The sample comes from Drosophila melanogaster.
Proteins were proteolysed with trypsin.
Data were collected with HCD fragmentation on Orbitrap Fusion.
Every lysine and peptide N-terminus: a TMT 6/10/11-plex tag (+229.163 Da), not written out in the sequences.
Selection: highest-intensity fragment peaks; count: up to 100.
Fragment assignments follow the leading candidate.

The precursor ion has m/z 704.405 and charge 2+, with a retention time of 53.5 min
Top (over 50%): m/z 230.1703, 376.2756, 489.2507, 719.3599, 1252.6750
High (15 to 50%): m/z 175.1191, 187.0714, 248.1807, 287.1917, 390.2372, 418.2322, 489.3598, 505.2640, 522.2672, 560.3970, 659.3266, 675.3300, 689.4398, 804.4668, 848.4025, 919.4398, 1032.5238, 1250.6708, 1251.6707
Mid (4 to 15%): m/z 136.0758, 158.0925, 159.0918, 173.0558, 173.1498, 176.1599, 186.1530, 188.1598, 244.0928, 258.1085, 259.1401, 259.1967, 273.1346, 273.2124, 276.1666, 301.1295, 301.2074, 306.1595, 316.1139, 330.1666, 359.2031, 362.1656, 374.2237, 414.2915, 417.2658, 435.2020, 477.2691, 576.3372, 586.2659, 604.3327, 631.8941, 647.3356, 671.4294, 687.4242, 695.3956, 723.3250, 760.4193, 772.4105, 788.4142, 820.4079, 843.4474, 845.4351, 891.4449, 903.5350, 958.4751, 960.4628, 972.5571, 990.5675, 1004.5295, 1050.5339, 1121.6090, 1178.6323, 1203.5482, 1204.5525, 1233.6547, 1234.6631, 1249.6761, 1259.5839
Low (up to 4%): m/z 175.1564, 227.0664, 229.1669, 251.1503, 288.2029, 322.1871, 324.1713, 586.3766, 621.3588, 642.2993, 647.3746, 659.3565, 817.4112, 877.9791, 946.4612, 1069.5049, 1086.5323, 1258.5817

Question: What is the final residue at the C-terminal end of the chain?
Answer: It is lysine (K).

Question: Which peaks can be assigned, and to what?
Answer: 376.2756 (y1+ +K), 489.3598 (y2+ +L), 560.3970 (y3+ +A), 689.4398 (y4+ +E), 804.4668 (y5+ +D), 903.5350 (y6+ +V), 990.5675 (y7+ +S), 1121.6090 (y8+ +M), 287.1917 (b1+ +G), 418.2322 (b2+ +M), 505.2640 (b3+ +S), 604.3327 (b4+ +V), 719.3599 (b5+ +D), 848.4025 (b6+ +E), 919.4398 (b7+ +A), 1032.5238 (b8+ +L), 671.4294 (y4-H2O+), 972.5571 (y7-H2O+), 259.1967 (a1+), 390.2372 (a2+), 477.2691 (a3+), 576.3372 (a4+), 820.4079 (a6+), 891.4449 (a7+), 1004.5295 (a8+), 695.3956 (p-H2O++), 316.1139 (internal DEA), 230.1703 (whole tag)

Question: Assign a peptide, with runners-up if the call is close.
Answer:
  GMSVDEALK | 90%
Probable second peptide in the scan: GSDWLGDQDAIHYM[Oxidation]TR, 3+, precursor 704.00. Ions: 175.1191 (y1+), 276.1666 (y2+), 374.2237 (b2+), 489.2507 (b3+), 586.2659 (y4+), 675.3300 (b4+), 723.3250 (y5+), 788.4142 (b5+), 845.4351 (b6+), 960.4628 (b7+), 1203.5482 (b9+)